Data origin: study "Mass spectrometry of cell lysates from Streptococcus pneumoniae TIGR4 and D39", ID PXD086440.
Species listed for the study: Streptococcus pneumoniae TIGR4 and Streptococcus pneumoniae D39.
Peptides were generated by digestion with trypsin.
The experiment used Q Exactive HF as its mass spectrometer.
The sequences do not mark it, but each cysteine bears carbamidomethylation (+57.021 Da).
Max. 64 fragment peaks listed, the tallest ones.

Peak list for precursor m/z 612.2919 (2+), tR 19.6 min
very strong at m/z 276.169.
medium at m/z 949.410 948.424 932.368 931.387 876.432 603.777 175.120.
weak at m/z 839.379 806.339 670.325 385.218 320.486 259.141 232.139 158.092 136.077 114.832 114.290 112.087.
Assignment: RVEGNNYDTR
How sure: 0.90
Alternative assignments: none in contention
Mods: none
Formula: C49H78N18O19
Calculated mass: 1222.5691 Da
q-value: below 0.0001
From protein: Protein translocase subunit SecA (secA, Q04J70)
Residues: 584-593
Protein's organism: Streptococcus pneumoniae
Precursor neutral mass: 1222.569 Da
Order not shown by the fragments: R1-E3, G4-N6, Y7-D8
Peak annotations: [(276.169, "y2"), (948.424, "b8"), (175.120, "y1"), (603.777, "parent-NH3^2"), (931.387, "b8-NH3"), (385.218, "b3"), (158.092, "y1-NH3"), (670.325, "b6"), (112.087, "immonium R-NH3"), (259.141, "y2-NH3"), (136.077, "immonium Y"), (839.379, "y7")]